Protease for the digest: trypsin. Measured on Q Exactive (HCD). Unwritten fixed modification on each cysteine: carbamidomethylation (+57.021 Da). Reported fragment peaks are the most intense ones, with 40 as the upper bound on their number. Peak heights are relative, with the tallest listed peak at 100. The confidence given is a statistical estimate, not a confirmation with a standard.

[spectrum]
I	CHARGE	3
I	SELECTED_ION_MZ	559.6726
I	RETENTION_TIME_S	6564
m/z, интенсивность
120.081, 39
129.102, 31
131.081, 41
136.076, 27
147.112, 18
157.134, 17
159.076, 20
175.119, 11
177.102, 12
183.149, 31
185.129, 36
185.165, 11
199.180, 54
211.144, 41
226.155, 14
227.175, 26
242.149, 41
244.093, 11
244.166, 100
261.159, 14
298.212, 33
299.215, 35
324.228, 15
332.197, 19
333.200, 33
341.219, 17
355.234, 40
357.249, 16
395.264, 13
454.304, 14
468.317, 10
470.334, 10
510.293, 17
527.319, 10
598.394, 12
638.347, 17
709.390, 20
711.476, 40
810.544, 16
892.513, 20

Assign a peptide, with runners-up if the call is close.
SAPLIADQAVLQLLPK
How sure: 0.99

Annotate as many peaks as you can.
ion	m/z
y1	147.112
y2	244.166
y3	357.249
y4	470.334
y5	598.394
y6	711.476
y7	810.544
b2	159.076
y1-H2O	129.102
y2-H2O	226.155
a2	131.081
internal LIA	298.212
internal PLI	324.228
internal VLQ	341.219
internal LQL	355.234
internal APLI	395.264
internal VLQL	454.304
internal LQLL	468.317
internal PLIAD	510.293
internal PLIADQ	638.347